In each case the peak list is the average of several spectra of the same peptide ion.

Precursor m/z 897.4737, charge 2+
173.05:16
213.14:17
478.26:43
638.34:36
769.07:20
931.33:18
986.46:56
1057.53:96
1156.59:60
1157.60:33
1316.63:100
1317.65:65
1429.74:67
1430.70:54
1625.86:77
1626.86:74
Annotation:
986.46	y9+
1057.53	y10+
1156.59	y11+
1316.63	y12+
1429.74	y13+
1625.86	y15+
478.26	b5+
638.34	b6+
1157.60	y11+ isotope
1317.65	y12+ isotope
1430.70	y13+ isotope
1626.86	y15+ isotope
Ranking: {"APPVLC[Carbamidomethyl]VAAC[Carbamidomethyl]ELLGAPR": "very likely, 90%"}
Mods: carbamidomethylation on C6 and carbamidomethylation on C10
Calculated mass: 1792.9328 Da
Explained intensity: 92%
Backbone bonds with an ion: 6 of 16

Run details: The sample was prepared from Zea mays. Frag. method: HCD. MS2 resolution: low (0.5 m/z tolerance).